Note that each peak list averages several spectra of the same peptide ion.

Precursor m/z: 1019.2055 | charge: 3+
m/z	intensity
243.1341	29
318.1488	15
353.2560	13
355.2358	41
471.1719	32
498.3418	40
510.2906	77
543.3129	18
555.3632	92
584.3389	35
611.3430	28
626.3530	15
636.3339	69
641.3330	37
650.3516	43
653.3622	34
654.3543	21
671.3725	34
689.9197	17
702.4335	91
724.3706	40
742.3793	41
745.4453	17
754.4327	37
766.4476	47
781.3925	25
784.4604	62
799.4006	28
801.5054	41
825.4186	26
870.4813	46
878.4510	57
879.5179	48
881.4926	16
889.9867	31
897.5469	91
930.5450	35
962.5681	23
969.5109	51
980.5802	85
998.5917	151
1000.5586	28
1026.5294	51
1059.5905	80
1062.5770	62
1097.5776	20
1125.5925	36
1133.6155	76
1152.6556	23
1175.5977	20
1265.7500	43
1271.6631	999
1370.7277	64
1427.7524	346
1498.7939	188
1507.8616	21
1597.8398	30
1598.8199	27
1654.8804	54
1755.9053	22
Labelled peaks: y11 at 1271.6631 | y13 at 1427.7524 | y14 at 1498.7939 | y5 at 555.3632 | y6 at 702.4335 | y9 at 1059.5905 | int. PGIIE at 510.2906 | y11(2+) at 636.3339 | y12 at 1370.7277 | y7-NH3 at 784.4604 | y17(2+) at 878.4510 | y16 at 1654.8804 | y7 at 801.5054 | y4 at 498.3418 | y8 at 930.5450 | int. PDEE at 471.1719 | y15 at 1597.8398 | int. IE at 243.1341 | y15 iso1 at 1598.8199 | y17 at 1755.9053 | b6 at 543.3129 | b7-H2O at 626.3530
Proposed sequence: AGTSLLTPGIIEM[Oxidation]TGVAGVPDEEVFGPLLR
Chance of being right: 0.85
Chemical formula: C136H223N33O44S; Cleavages seen: 14 of 29; Protein: N-succinylglutamate 5-semialdehyde dehydrogenase (astD, P76217); Residues: 353-382; Protein's organism: Escherichia coli

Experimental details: Species: Escherichia coli. The peptide ions were fragmented by HCD.